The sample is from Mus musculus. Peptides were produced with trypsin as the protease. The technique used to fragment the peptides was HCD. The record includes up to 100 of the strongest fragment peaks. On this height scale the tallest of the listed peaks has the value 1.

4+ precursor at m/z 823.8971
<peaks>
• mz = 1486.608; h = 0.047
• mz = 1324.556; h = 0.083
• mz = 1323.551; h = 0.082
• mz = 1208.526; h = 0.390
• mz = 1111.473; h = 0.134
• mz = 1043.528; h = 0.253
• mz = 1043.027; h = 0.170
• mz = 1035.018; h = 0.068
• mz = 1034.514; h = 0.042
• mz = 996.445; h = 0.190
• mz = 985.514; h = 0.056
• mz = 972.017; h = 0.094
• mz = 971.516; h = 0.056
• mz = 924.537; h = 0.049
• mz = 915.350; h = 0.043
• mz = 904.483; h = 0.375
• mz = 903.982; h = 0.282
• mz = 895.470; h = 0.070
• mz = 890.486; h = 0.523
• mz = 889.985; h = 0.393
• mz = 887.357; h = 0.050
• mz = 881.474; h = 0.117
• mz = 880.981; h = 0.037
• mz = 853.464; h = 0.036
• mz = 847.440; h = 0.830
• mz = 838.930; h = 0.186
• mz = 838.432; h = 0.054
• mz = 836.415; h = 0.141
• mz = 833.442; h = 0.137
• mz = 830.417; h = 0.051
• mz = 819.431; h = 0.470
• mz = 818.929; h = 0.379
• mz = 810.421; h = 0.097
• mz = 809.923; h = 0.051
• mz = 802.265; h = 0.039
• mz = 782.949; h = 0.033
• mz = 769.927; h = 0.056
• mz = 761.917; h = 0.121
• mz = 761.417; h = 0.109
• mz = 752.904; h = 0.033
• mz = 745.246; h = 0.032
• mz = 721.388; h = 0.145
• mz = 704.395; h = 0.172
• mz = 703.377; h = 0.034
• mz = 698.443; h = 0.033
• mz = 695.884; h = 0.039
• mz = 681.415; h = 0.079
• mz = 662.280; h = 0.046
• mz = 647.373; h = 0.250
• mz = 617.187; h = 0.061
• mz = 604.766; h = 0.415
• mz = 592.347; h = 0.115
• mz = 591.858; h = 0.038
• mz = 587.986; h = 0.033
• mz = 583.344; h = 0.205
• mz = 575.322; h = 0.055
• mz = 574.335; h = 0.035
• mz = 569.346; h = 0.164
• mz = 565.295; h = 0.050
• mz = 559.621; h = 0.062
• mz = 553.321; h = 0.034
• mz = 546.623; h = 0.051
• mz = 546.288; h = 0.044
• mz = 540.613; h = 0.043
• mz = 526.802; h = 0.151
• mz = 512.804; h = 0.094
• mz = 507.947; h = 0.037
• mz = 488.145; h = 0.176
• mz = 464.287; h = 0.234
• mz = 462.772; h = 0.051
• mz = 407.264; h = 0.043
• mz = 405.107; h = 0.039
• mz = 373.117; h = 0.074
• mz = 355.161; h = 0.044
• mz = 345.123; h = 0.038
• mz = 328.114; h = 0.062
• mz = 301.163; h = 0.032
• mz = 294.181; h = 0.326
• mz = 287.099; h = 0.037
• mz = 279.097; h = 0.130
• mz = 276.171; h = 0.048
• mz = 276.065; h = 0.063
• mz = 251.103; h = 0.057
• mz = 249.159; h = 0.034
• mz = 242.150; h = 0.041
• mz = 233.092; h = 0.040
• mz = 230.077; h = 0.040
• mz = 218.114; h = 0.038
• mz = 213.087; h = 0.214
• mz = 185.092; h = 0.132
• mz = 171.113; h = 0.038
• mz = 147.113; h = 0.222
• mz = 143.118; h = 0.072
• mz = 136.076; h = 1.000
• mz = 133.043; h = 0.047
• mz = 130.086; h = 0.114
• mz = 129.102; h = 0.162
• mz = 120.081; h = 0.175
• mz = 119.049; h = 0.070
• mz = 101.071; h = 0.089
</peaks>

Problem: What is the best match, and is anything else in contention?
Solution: {"SGRRIKPEGAIQNNDGLYDPDC(cam)DEQGLFK": "very strong, 99%"}

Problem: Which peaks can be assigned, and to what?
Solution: {"imm(Y)": 136.076, "b16^2": 847.440, "b15^2 iso1": 819.431, "y10^2": 604.766, "y10": 1208.526, "b15^2": 818.929, "b17^2 iso1": 904.483, "y2": 294.181, "b17^2": 903.982, "b19^2 iso1": 1043.528, "b12^2": 647.373, "y4": 464.287, "y1": 147.113, "DP internal": 213.087, "b11^2": 583.344, "y8": 996.445, "b16-NH3^2": 838.930, "DPDC(cam) internal": 488.145, "imm(F)": 120.081, "b13^2": 704.395, "b19^2": 1043.027, "y1-H2O": 129.102, "b10^2": 526.802, "y6": 721.388, "y7": 836.415, "y9": 1111.473, "DP-CO internal": 185.092, "YD internal": 279.097, "b14^2 iso1": 761.917, "y5": 592.347, "y1-NH3": 130.086, "b14^2": 761.417, "b15-NH3^2": 810.421, "imm(Q)": 101.071, "y11 iso1": 1324.556, "y11": 1323.551, "b6-NH3": 681.415, "PDC(cam) internal": 373.117, "GL-CO internal": 143.118, "b17-NH3^2": 895.470, "b19-NH3^2 iso1": 1035.018, "DC(cam) internal": 276.065, "DPD internal": 328.114, "PDC(cam)DE internal": 617.187, "YD-CO internal": 251.103, "b18^2": 985.514, "y5-NH3": 575.322, "b16-H2O^2": 838.432, "b15-H2O^2": 809.923, "b8^2": 462.772, "b15^3 iso1": 546.623, "b16^3": 565.295, "b8": 924.537, "y2-H2O": 276.171, "imm(C(cam))": 133.043, "y12": 1486.608, "y11^2": 662.280, "b15^3": 546.288, "PEGA internal": 355.161, "y3": 407.264, "b19-NH3^2": 1034.514, "IQ internal": 242.150, "ND internal": 230.077, "C(cam)DE internal": 405.107, "b13-NH3^2": 695.884, "GL internal": 171.113, "NDG internal": 287.099, "b14^3": 507.947, "b11-H2O^2": 574.335, "b5-NH3": 553.321, "y6-H2O": 703.377, "b14-NH3^2": 752.904, "b6": 698.443, "PDC(cam)DEQ internal": 745.246, "b3": 301.163}